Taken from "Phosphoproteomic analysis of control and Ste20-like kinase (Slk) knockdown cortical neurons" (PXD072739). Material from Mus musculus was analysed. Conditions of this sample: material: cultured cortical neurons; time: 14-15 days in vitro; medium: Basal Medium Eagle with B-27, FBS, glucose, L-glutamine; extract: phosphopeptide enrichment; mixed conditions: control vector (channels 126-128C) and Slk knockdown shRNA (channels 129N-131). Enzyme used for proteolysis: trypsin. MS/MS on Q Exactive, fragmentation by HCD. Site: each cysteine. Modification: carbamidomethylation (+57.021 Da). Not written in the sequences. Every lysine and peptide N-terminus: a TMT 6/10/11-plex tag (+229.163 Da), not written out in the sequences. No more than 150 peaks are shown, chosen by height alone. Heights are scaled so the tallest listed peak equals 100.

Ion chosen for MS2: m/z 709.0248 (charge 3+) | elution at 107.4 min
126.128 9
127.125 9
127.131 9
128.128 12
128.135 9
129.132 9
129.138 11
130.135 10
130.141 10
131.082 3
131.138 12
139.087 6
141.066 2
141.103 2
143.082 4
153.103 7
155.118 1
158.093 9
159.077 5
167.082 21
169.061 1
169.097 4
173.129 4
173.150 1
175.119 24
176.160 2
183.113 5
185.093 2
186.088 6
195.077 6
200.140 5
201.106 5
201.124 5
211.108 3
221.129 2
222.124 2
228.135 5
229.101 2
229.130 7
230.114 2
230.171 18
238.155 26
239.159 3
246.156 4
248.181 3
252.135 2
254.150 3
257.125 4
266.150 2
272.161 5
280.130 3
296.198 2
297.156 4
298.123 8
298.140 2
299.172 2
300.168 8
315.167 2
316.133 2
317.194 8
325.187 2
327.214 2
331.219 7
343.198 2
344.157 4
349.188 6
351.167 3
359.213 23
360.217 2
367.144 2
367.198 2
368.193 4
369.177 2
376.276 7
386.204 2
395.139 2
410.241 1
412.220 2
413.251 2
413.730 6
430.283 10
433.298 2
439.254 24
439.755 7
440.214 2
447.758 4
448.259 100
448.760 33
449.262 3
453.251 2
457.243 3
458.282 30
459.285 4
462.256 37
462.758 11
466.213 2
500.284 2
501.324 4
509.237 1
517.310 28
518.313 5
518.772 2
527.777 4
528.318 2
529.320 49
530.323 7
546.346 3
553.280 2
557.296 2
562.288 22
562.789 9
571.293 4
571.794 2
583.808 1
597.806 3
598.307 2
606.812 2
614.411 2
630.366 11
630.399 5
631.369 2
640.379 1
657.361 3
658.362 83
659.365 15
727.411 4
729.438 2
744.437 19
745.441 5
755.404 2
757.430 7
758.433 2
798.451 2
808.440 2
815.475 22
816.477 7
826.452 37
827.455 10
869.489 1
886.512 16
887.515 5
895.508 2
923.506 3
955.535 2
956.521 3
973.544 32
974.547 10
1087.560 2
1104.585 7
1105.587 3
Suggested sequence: EVAEVS(ph)PMSAANISIAAR - almost certain
Modified residues: phosphorylation on S6
Molecular formula: C84[13C]4H151N23[15N]O32PS
Error: +1.7 ppm
Taxon: Mus musculus
Ions assigned: reporter 126.128; reporter 127.125; reporter 127.131; reporter 128.128; reporter 128.135; reporter 129.132; reporter 129.138; reporter 130.135; reporter 130.141; int. SA-CO 131.082; reporter 131.138; int. SA-H2O 141.066; int. AA 143.082; y1-NH3 158.093; int. SA 159.077; int. IS-CO 173.129; y1 175.119; int. IS-H2O 183.113; int. AN 186.088; int. NI-CO 200.140; int. PM-CO 201.106; int. IS 201.124; int. NI 228.135; int. PM 229.101; y2-NH3 229.130; int. SAA 230.114; cleaved tag 230.171; y2 246.156; int. SIA-H2O 254.150; int. AAN 257.125; int. SIA 272.161; int. NIS-H2O 297.156; int. PMS-H2O 298.123; int. ANI 299.172; y3-NH3 300.168; int. NIS 315.167; int. PMS 316.133; y3 317.194; a1 331.219; int. SIAA 343.198; int. SAAN 344.157; b1 359.213; b1 13C 360.217; int. ANIS 386.204; y4-NH3 413.251; y4 430.283; b2 458.282; b2 13C 459.285; y5-NH3 500.284; a3 501.324; y5 517.310; y5 13C 518.313; b3 529.320; b3 13C 530.323; a4 630.366; y6 630.399; a4 13C 631.369; b4 658.362; b4 13C 659.365; y7-NH3 727.411; a5 729.438; y7 744.437; y7 13C 745.441; b5 757.430; b5 13C 758.433; y8-NH3 798.451; y8 815.475; y8 13C 816.477; b6-H3PO4 826.452; b6-H3PO4 13C 827.455; y9-NH3 869.489; y9 886.512; y9 13C 887.515; b7-H3PO4 923.506; y10-H2O 955.535; y10-NH3 956.521; y10 973.544; y10 13C 974.547; y11-NH3 1087.560; y11 1104.585; y11 13C 1105.587